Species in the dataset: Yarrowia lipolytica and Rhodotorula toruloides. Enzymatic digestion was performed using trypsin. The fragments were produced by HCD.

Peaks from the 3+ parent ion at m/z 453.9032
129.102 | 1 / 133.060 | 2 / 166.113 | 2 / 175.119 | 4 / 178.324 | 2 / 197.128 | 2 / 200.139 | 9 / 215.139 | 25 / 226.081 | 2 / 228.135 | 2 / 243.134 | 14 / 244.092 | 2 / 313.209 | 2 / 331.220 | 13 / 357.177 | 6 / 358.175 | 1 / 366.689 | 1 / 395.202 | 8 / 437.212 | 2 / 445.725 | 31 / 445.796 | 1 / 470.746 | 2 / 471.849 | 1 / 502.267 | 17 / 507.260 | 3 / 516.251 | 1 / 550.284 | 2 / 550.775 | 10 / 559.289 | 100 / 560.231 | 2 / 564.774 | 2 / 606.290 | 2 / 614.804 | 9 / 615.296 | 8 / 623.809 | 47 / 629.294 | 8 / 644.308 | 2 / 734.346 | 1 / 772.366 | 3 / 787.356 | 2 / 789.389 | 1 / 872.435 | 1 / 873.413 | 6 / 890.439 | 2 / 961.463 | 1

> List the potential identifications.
{"LENITGAQSDRR": "99%"}

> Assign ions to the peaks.
559.289 y10++; 623.809 y11++; 445.725 y8++; 215.139 a2; 502.267 y9++; 243.134 b2; 331.220 y2; 550.775 y10-NH3++; 614.804 y11-H2O++; 200.139 int. NI-CO; 615.296 y11-NH3++; 395.202 y7++; 873.413 y8-NH3; 357.177 b3; 175.119 y1; 772.366 y7-NH3; 244.092 int. EN; 550.284 y10-H2O++; 228.135 int. NI; 890.439 y8; 313.209 y2-H2O; 226.081 int. EN-H2O; 644.308 y5-NH3; 166.113 y2++; 437.212 y8-NH3++; 366.689 y6++; 789.389 y7; 516.251 y4-NH3; 872.435 y8-H2O; 358.175 y6-NH3++